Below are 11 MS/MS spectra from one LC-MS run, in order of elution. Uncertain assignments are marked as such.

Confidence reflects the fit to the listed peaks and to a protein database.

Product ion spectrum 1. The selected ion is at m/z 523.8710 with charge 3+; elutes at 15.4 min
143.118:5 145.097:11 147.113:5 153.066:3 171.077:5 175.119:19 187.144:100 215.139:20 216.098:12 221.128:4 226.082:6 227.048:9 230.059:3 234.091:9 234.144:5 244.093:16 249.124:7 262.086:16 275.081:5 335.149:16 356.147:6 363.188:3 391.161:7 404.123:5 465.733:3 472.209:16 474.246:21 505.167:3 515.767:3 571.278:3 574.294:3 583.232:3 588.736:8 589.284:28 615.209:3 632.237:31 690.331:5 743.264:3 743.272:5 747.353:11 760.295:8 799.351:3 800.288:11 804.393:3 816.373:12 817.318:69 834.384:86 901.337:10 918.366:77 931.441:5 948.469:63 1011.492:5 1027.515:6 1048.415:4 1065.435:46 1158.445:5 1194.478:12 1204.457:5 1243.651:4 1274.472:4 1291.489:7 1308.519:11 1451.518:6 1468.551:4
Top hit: TC[+57.0215]NEFTGQC[+57.0215]HC[+57.0215]R (99%)
PTMs: carbamidomethylation on C2, carbamidomethylation on C9 and carbamidomethylation on C11 | Formula: C60H92N22O22S3 | Cleavages seen: 11 of 11 | Species: Homo sapiens | Residues the ladder does not order: none
Matched peaks:
143.118 5 unknown
145.097 11 unknown
147.113 5 unknown
153.066 3 unknown
171.077 5 unknown
175.119 19 y1
187.144 100 unknown
215.139 20 unknown
216.098 12 internal NE-CO
221.128 4 internal FT-CO
226.082 6 internal NE-H2O
227.048 9 unknown
230.059 3 unknown
234.091 9 a2
234.144 5 unknown
244.093 16 internal NE
249.124 7 internal FT
262.086 16 b2
275.081 5 internal C[+57.0215]N
335.149 16 y2
356.147 6 unknown
363.188 3 unknown
391.161 7 internal NEF
404.123 5 internal C[+57.0215]NE
465.733 3 unknown
472.209 16 y3
474.246 21 unknown
505.167 3 b4
515.767 3 unknown
571.278 3 unknown
574.294 3 unknown
583.232 3 unknown
588.736 8 y9-H2O^2+
589.284 28 unknown
615.209 3 y4-NH3
632.237 31 y4
690.331 5 unknown
743.264 3 unknown
743.272 5 y5-NH3
747.353 11 unknown
760.295 8 y5
799.351 3 unknown
800.288 11 y6-NH3
804.393 3 unknown
816.373 12 unknown
817.318 69 y6
834.384 86 unknown
901.337 10 y7-NH3
918.366 77 y7
931.441 5 unknown
948.469 63 unknown
1011.492 5 unknown
1027.515 6 unknown
1048.415 4 y8-NH3
1065.435 46 y8
1158.445 5 unknown
1194.478 12 y9
1204.457 5 unknown
1243.651 4 unknown
1274.472 4 unknown
1291.489 7 y10-NH3
1308.519 11 y10
1451.518 6 y11-NH3
1468.551 4 y11

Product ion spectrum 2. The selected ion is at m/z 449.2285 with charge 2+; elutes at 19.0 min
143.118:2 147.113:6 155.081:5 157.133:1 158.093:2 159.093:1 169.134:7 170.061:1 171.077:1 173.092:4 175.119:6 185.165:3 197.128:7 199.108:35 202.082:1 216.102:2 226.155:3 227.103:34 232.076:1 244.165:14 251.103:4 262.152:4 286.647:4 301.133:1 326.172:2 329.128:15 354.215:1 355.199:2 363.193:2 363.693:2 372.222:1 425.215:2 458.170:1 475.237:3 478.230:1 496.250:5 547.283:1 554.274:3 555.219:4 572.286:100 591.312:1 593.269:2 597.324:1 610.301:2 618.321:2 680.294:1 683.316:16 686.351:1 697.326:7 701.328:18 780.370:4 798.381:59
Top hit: VPEPCQPK (99%)
PTMs: none | Formula: C39H64N10O12S | Cleavages seen: 7 of 7 | Residues the ladder does not order: none
Matched peaks:
143.118 2 unknown
147.113 6 y1
155.081 5 unknown
157.133 1 unknown
158.093 2 unknown
159.093 1 unknown
169.134 7 a2
170.061 1 unknown
171.077 1 unknown
173.092 4 unknown
175.119 6 unknown
185.165 3 unknown
197.128 7 b2
199.108 35 internal PE-CO
202.082 1 unknown
216.102 2 unknown
226.155 3 y2-H2O
227.103 34 internal PE
232.076 1 internal CQ
244.165 14 y2
251.103 4 unknown
262.152 4 unknown
286.647 4 y5^2+
301.133 1 unknown
326.172 2 b3
329.128 15 internal PCQ
354.215 1 y3-H2O
355.199 2 y3-NH3
363.193 2 unknown
363.693 2 unknown
372.222 1 y3
425.215 2 unknown
458.170 1 internal EPCQ
475.237 3 y4
478.230 1 unknown
496.250 5 unknown
547.283 1 unknown
554.274 3 unknown
555.219 4 unknown
572.286 100 y5
591.312 1 unknown
593.269 2 unknown
597.324 1 unknown
610.301 2 unknown
618.321 2 unknown
680.294 1 unknown
683.316 16 y6-H2O
686.351 1 unknown
697.326 7 unknown
701.328 18 y6
780.370 4 y7-H2O
798.381 59 y7

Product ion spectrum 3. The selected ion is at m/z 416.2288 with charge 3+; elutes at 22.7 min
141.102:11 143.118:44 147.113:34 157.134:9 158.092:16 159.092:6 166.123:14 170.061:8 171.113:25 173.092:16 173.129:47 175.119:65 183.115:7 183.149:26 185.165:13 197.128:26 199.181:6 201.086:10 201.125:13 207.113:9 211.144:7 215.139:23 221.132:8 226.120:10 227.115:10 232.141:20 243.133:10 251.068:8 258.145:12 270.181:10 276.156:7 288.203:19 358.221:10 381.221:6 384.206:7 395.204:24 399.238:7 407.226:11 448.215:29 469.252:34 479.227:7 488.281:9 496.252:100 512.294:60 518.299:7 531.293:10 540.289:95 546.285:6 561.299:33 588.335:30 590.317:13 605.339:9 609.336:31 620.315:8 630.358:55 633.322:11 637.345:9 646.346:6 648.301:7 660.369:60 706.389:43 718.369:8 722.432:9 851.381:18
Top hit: FRSLTTAFFR with an M+1 precursor (30%) / something unlisted (70%)
Matched peaks:
141.102 11 unknown
143.118 44 unknown
147.113 34 unknown
157.134 9 unknown
158.092 16 y1-NH3
159.092 6 unknown
166.123 14 unknown
170.061 8 unknown
171.113 25 unknown
173.092 16 unknown
173.129 47 unknown
175.119 65 y1
183.115 7 unknown
183.149 26 unknown
185.165 13 unknown
197.128 26 unknown
199.181 6 unknown
201.086 10 unknown
201.125 13 unknown
207.113 9 unknown
211.144 7 unknown
215.139 23 unknown
221.132 8 unknown
226.120 10 unknown
227.115 10 unknown
232.141 20 unknown
243.133 10 unknown
251.068 8 unknown
258.145 12 unknown
270.181 10 unknown
276.156 7 unknown
288.203 19 unknown
358.221 10 unknown
381.221 6 unknown
384.206 7 unknown
395.204 24 unknown
399.238 7 unknown
407.226 11 unknown
448.215 29 unknown
469.252 34 y3
479.227 7 unknown
488.281 9 unknown
496.252 100 unknown
512.294 60 unknown
518.299 7 unknown
531.293 10 unknown
540.289 95 y4
546.285 6 unknown
561.299 33 unknown
588.335 30 unknown
590.317 13 unknown
605.339 9 b5
609.336 31 unknown
620.315 8 unknown
630.358 55 unknown
633.322 11 unknown
637.345 9 unknown
646.346 6 unknown
648.301 7 unknown
660.369 60 unknown
706.389 43 b6
718.369 8 unknown
722.432 9 unknown
851.381 18 unknown

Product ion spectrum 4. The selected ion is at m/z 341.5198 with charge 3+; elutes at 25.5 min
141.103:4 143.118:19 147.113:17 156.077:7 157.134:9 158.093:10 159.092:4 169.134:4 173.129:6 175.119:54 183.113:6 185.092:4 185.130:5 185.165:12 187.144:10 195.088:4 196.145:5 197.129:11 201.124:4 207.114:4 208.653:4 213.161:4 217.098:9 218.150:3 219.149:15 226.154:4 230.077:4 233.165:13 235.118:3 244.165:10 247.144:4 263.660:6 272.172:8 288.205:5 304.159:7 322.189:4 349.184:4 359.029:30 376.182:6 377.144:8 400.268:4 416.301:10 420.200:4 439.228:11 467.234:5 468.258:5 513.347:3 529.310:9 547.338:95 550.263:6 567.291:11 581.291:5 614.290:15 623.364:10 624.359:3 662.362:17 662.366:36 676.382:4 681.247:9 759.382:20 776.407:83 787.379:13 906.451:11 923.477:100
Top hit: VFNDMK[+14.0157]VR (65%) / something unlisted (35%)
Matched peaks:
141.103 4 unknown
143.118 19 unknown
147.113 17 unknown
156.077 7 unknown
157.134 9 unknown
158.093 10 y1-NH3
159.092 4 unknown
169.134 4 unknown
173.129 6 unknown
175.119 54 y1
183.113 6 unknown
185.092 4 unknown
185.130 5 unknown
185.165 12 unknown
187.144 10 unknown
195.088 4 unknown
196.145 5 unknown
197.129 11 unknown
201.124 4 unknown
207.114 4 unknown
208.653 4 y3^2+
213.161 4 unknown
217.098 9 unknown
218.150 3 unknown
219.149 15 a2
226.154 4 unknown
230.077 4 internal ND
233.165 13 unknown
235.118 3 unknown
244.165 10 unknown
247.144 4 b2
263.660 6 unknown
272.172 8 unknown
288.205 5 unknown
304.159 7 unknown
322.189 4 unknown
349.184 4 unknown
359.029 30 unknown
376.182 6 unknown
377.144 8 internal FND
400.268 4 unknown
416.301 10 y3
420.200 4 unknown
439.228 11 unknown
467.234 5 unknown
468.258 5 unknown
513.347 3 unknown
529.310 9 unknown
547.338 95 y4
550.263 6 unknown
567.291 11 unknown
581.291 5 unknown
614.290 15 unknown
623.364 10 unknown
624.359 3 unknown
662.362 17 unknown
662.366 36 y5
676.382 4 unknown
681.247 9 unknown
759.382 20 y6-NH3
776.407 83 y6
787.379 13 unknown
906.451 11 y7-NH3
923.477 100 y7

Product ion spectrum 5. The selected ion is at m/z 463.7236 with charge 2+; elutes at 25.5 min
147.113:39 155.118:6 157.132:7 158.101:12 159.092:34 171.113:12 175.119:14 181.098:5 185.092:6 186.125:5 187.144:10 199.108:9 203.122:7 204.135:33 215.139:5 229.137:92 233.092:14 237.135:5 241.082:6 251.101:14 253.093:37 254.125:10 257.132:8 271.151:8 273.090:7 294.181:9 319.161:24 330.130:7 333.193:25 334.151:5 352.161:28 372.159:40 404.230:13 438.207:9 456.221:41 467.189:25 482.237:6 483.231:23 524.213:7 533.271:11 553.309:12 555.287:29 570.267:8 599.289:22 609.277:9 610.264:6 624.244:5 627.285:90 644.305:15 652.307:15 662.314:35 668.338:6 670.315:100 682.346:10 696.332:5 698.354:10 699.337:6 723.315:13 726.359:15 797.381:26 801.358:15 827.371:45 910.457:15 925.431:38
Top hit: [+26.0157]-VMDVHDGK (85%) / something unlisted (15%)
PTMs: an acetaldehyde adduct on the N-terminus | Cleavages seen: 7 of 7 | Species: Homo sapiens | Residues the ladder does not order: none
Matched peaks:
147.113 39 y1
155.118 6 unknown
157.132 7 unknown
158.101 12 unknown
159.092 34 unknown
171.113 12 unknown
175.119 14 unknown
181.098 5 unknown
185.092 6 unknown
186.125 5 y2-H2O
187.144 10 unknown
199.108 9 unknown
203.122 7 unknown
204.135 33 y2
215.139 5 unknown
229.137 92 a2
233.092 14 unknown
237.135 5 unknown
241.082 6 unknown
251.101 14 unknown
253.093 37 unknown
254.125 10 unknown
257.132 8 b2
271.151 8 unknown
273.090 7 unknown
294.181 9 unknown
319.161 24 y3
330.130 7 unknown
333.193 25 unknown
334.151 5 unknown
352.161 28 internal DVH
372.159 40 b3
404.230 13 unknown
438.207 9 y4-H2O
456.221 41 y4
467.189 25 internal DVHD
482.237 6 unknown
483.231 23 unknown
524.213 7 unknown
533.271 11 unknown
553.309 12 unknown
555.287 29 y5
570.267 8 unknown
599.289 22 unknown
609.277 9 unknown
610.264 6 unknown
624.244 5 unknown
627.285 90 unknown
644.305 15 unknown
652.307 15 y6-H2O
662.314 35 unknown
668.338 6 unknown
670.315 100 y6
682.346 10 unknown
696.332 5 unknown
698.354 10 unknown
699.337 6 unknown
723.315 13 b6
726.359 15 unknown
797.381 26 unknown
801.358 15 y7
827.371 45 unknown
910.457 15 unknown
925.431 38 unknown

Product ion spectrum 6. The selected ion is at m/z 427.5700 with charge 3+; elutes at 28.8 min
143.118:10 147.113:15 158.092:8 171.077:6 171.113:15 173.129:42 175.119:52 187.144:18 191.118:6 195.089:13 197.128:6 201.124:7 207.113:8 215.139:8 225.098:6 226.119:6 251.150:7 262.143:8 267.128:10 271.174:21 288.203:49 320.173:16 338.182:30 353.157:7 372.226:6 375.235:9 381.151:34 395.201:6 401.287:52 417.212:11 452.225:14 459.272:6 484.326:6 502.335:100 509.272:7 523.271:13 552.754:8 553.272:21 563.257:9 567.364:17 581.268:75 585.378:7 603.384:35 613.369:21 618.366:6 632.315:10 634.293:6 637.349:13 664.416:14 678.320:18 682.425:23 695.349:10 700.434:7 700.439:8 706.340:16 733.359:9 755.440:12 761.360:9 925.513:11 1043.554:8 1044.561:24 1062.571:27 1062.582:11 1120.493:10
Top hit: SLHGGEPTTIIR (99%)
PTMs: none | Formula: C55H93N17O18 | Cleavages seen: 10 of 11 | Species: Homo sapiens | Residues the ladder does not order: S1-L2
Matched peaks:
143.118 10 unknown
147.113 15 unknown
158.092 8 y1-NH3
171.077 6 unknown
171.113 15 unknown
173.129 42 a2
175.119 52 y1
187.144 18 internal TI-CO
191.118 6 unknown
195.089 13 internal HG
197.128 6 internal TI-H2O
201.124 7 b2
207.113 8 unknown
215.139 8 internal TI
225.098 6 unknown
226.119 6 unknown
251.150 7 internal LH
262.143 8 unknown
267.128 10 unknown
271.174 21 y2-NH3
288.203 49 y2
320.173 16 b3-H2O
338.182 30 b3
353.157 7 unknown
372.226 6 unknown
375.235 9 unknown
381.151 34 internal HGGE
395.201 6 b4
401.287 52 y3
417.212 11 unknown
452.225 14 b5
459.272 6 unknown
484.326 6 y4-H2O
502.335 100 y4
509.272 7 unknown
523.271 13 unknown
552.754 8 unknown
553.272 21 a6
563.257 9 b6-H2O
567.364 17 unknown
581.268 75 b6
585.378 7 y5-H2O
603.384 35 y5
613.369 21 unknown
618.366 6 unknown
632.315 10 unknown
634.293 6 unknown
637.349 13 unknown
664.416 14 unknown
678.320 18 b7
682.425 23 y6-H2O
695.349 10 unknown
700.434 7 y6
700.439 8 unknown
706.340 16 unknown
733.359 9 unknown
755.440 12 unknown
761.360 9 b8-H2O
925.513 11 y9-H2O
1043.554 8 unknown
1044.561 24 unknown
1062.571 27 y10-H2O
1062.582 11 unknown
1120.493 10 unknown

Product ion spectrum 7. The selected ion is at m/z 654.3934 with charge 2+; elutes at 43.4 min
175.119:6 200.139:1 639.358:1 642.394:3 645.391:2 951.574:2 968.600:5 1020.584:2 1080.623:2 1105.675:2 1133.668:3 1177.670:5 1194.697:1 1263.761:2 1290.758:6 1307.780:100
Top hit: LPEGIRPGTVLR (90%)
PTMs: none | Formula: C58H102N18O16 | Cleavages seen: 5 of 11 | Species: Homo sapiens | Residues the ladder does not order: P2-E3, G4-R6, P7-V10
Matched peaks:
175.119 6 y1
200.139 1 unknown
639.358 1 unknown
642.394 3 y6
645.391 2 prec-H2O^2+
951.574 2 y9-NH3
968.600 5 y9
1020.584 2 b10
1080.623 2 y10-NH3
1105.675 2 a11
1133.668 3 b11
1177.670 5 y11-NH3
1194.697 1 y11
1263.761 2 unknown
1290.758 6 unknown
1307.780 100 prec

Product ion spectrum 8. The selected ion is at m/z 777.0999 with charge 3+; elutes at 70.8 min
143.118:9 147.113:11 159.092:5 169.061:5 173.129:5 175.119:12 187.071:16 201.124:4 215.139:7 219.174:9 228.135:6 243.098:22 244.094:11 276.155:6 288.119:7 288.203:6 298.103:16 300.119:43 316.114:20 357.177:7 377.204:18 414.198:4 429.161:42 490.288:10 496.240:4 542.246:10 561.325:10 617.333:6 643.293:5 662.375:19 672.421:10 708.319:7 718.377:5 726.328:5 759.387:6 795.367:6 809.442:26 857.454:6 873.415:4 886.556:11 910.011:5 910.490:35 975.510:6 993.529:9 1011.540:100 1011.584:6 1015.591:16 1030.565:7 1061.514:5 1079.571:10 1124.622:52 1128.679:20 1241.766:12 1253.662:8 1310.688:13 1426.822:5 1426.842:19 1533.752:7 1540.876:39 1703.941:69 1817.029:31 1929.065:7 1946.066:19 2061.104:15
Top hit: VGLNELYNGQILETIGGK[+14.0157]QLR (85%) / something unlisted (15%)
PTMs: methylation on K18 | Formula: C103H173N29O32 | Cleavages seen: 13 of 20 | Species: Homo sapiens | Residues the ladder does not order: V1-L3, G9-Q10, T14-I15, G16-Q19
Matched peaks:
143.118 9 unknown
147.113 11 unknown
159.092 5 unknown
169.061 5 unknown
173.129 5 unknown
175.119 12 y1
187.071 16 unknown
201.124 4 unknown
215.139 7 unknown
219.174 9 unknown
228.135 6 internal IGG
243.098 22 unknown
244.094 11 unknown
276.155 6 unknown
288.119 7 unknown
288.203 6 y2
298.103 16 unknown
300.119 43 unknown
316.114 20 unknown
357.177 7 internal LNE
377.204 18 unknown
414.198 4 internal GLNE
429.161 42 unknown
490.288 10 unknown
496.240 4 b5-NH3
542.246 10 unknown
561.325 10 unknown
617.333 6 unknown
643.293 5 unknown
662.375 19 unknown
672.421 10 y6
708.319 7 unknown
718.377 5 unknown
726.328 5 unknown
759.387 6 unknown
795.367 6 unknown
809.442 26 unknown
857.454 6 unknown
873.415 4 unknown
886.556 11 y8
910.011 5 unknown
910.490 35 unknown
975.510 6 unknown
993.529 9 unknown
1011.540 100 unknown
1011.584 6 unknown
1015.591 16 y9
1030.565 7 y18^2+
1061.514 5 unknown
1079.571 10 unknown
1124.622 52 unknown
1128.679 20 y10
1241.766 12 y11
1253.662 8 unknown
1310.688 13 unknown
1426.822 5 unknown
1426.842 19 y13
1533.752 7 unknown
1540.876 39 y14
1703.941 69 y15
1817.029 31 y16
1929.065 7 y17-NH3
1946.066 19 y17
2061.104 15 unknown

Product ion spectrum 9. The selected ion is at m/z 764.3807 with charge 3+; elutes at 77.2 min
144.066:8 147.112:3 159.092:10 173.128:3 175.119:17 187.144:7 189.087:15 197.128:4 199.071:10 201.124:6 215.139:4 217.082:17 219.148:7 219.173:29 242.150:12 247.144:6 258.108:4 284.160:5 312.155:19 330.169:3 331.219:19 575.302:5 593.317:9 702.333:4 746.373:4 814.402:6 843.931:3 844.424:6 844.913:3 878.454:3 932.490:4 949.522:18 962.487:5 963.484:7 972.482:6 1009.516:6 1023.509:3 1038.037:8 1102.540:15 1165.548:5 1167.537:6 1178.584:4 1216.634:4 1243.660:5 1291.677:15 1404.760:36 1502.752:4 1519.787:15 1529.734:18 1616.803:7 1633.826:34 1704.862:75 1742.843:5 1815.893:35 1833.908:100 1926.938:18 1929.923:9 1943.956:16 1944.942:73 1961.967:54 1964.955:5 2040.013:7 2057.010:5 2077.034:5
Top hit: DTLQEANDILNN[+0.9840]LKDFDRR (85%) / DTLQEANDILN[+0.9840]NLKDFDRR (10%)
PTMs: deamidation on N12 | Formula: C96H155N29O36 | Cleavages seen: 13 of 18 | Species: Homo sapiens | Residues the ladder does not order: D1-T2, N11-N12, L13-D15, F16-D17
Matched peaks (first sequence):
144.066 8 unknown
147.112 3 unknown
159.092 10 unknown
173.128 3 unknown
175.119 17 y1
187.144 7 internal TL-CO
189.087 15 a2
197.128 4 internal TL-H2O
199.071 10 b2-H2O
201.124 6 unknown
215.139 4 internal TL
217.082 17 b2
219.148 7 unknown
219.173 29 unknown
242.150 12 internal LQ
247.144 6 unknown
258.108 4 internal QE
284.160 5 unknown
312.155 19 b3-H2O
330.169 3 b3
331.219 19 y2
575.302 5 y4-H2O
593.317 9 y4
702.333 4 unknown
746.373 4 unknown
814.402 6 unknown
843.931 3 y14-H2O^2+
844.424 6 y14-NH3^2+
844.913 3 unknown
878.454 3 unknown
932.490 4 y7-NH3
949.522 18 y7
962.487 5 unknown
963.484 7 unknown
972.482 6 y16-H2O^2+
1009.516 6 unknown
1023.509 3 unknown
1038.037 8 y17^2+
1102.540 15 unknown
1165.548 5 unknown
1167.537 6 unknown
1178.584 4 y9
1216.634 4 unknown
1243.660 5 unknown
1291.677 15 y10
1404.760 36 y11
1502.752 4 y12-NH3
1519.787 15 y12
1529.734 18 unknown
1616.803 7 y13-NH3
1633.826 34 y13
1704.862 75 y14
1742.843 5 unknown
1815.893 35 y15-H2O
1833.908 100 y15
1926.938 18 unknown
1929.923 9 unknown
1943.956 16 y16-H2O
1944.942 73 y16-NH3
1961.967 54 y16
1964.955 5 unknown
2040.013 7 unknown
2057.010 5 unknown
2077.034 5 unknown

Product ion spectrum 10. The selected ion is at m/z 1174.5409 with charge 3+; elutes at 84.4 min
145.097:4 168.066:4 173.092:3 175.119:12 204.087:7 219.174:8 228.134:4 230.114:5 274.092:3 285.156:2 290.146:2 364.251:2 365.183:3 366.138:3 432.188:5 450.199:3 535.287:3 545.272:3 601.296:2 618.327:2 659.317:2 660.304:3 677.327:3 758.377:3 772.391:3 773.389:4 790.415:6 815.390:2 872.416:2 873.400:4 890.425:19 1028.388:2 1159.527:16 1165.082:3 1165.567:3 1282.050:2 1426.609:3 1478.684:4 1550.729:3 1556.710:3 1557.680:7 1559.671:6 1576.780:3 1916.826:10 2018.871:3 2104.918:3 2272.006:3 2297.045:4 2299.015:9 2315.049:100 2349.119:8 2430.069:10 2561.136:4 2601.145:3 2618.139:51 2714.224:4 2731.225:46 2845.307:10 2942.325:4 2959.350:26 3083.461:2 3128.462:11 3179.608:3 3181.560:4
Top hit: TAGYGINILGMDPLSTPFDNEFYNGLC[+57.0215]NRDR with an M+1 precursor (45%) / something unlisted (55%)
Matched peaks:
145.097 4 a2
168.066 4 unknown
173.092 3 b2
175.119 12 y1
204.087 7 unknown
219.174 8 unknown
228.134 4 internal IN
230.114 5 b3
274.092 3 unknown
285.156 2 internal GIN
290.146 2 y2
364.251 2 unknown
365.183 3 unknown
366.138 3 unknown
432.188 5 b5-H2O
450.199 3 b5
535.287 3 unknown
545.272 3 b6-H2O
601.296 2 unknown
618.327 2 unknown
659.317 2 b7-H2O
660.304 3 b7-NH3
677.327 3 b7
758.377 3 unknown
772.391 3 b8-H2O
773.389 4 b8-NH3
790.415 6 b8
815.390 2 y6-H2O
872.416 2 y7-H2O
873.400 4 y7-NH3
890.425 19 y7
1028.388 2 unknown
1159.527 16 unknown
1165.082 3 unknown
1165.567 3 unknown
1282.050 2 unknown
1426.609 3 y11-NH3
1478.684 4 unknown
1550.729 3 unknown
1556.710 3 unknown
1557.680 7 y12
1559.671 6 unknown
1576.780 3 unknown
1916.826 10 y15
2018.871 3 unknown
2104.918 3 y17
2272.006 3 unknown
2297.045 4 y19-H2O
2299.015 9 unknown
2315.049 100 y19
2349.119 8 unknown
2430.069 10 y20
2561.136 4 y21
2601.145 3 unknown
2618.139 51 y22
2714.224 4 unknown
2731.225 46 y23
2845.307 10 unknown
2942.325 4 unknown
2959.350 26 unknown
3083.461 2 unknown
3128.462 11 y27
3179.608 3 unknown
3181.560 4 unknown

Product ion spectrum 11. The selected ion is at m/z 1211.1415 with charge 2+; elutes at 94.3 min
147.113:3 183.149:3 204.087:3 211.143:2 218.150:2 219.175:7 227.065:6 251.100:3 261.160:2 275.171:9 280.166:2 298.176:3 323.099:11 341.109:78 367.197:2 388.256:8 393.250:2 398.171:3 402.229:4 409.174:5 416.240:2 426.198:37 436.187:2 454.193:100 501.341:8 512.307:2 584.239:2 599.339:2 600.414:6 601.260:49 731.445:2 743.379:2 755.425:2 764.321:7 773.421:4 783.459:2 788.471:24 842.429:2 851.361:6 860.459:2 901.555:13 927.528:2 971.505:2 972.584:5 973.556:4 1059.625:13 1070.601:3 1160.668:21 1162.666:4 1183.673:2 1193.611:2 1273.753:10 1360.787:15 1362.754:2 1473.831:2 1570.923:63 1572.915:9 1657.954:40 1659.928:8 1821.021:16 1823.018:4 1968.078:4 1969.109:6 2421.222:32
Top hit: EN[-17.0265]NIFYSPISITSALGMVLLGAK (55%) / ENN[-17.0265]IFYSPISITSALGMVLLGAK (15%) / something unlisted (30%)
Matched peaks (first sequence):
147.113 3 y1
183.149 3 internal PI-CO
204.087 3 unknown
211.143 2 internal PI
218.150 2 y2
219.175 7 unknown
227.065 6 b2
251.100 3 internal YS
261.160 2 internal IF
275.171 9 y3
280.166 2 internal SPI-H2O
298.176 3 internal SPI
323.099 11 b3-H2O
341.109 78 b3
367.197 2 unknown
388.256 8 y4
393.250 2 unknown
398.171 3 internal FYS
402.229 4 unknown
409.174 5 unknown
416.240 2 unknown
426.198 37 a4
436.187 2 b4-H2O
454.193 100 b4
501.341 8 y5
512.307 2 internal PISIT
584.239 2 b5-NH3
599.339 2 internal PISITS
600.414 6 y6
601.260 49 b5
731.445 2 y7
743.379 2 unknown
755.425 2 unknown
764.321 7 b6
773.421 4 unknown
783.459 2 unknown
788.471 24 y8
842.429 2 unknown
851.361 6 b7
860.459 2 unknown
901.555 13 y9
927.528 2 unknown
971.505 2 unknown
972.584 5 y10
973.556 4 unknown
1059.625 13 y11
1070.601 3 unknown
1160.668 21 y12
1162.666 4 unknown
1183.673 2 unknown
1193.611 2 unknown
1273.753 10 y13
1360.787 15 y14
1362.754 2 unknown
1473.831 2 unknown
1570.923 63 y16
1572.915 9 unknown
1657.954 40 y17
1659.928 8 unknown
1821.021 16 y18
1823.018 4 unknown
1968.078 4 y19
1969.109 6 unknown
2421.222 32 unknown

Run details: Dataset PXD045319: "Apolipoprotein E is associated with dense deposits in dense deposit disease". The sample was prepared from Homo sapiens. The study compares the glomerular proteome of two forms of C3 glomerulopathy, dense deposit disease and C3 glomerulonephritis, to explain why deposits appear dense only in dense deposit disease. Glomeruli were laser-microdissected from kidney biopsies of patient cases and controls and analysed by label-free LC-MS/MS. Experimental condition: material: laser-microdissected glomeruli (FFPE kidney biopsy); clinical group: dense deposit disease. Proteins were proteolysed with trypsin.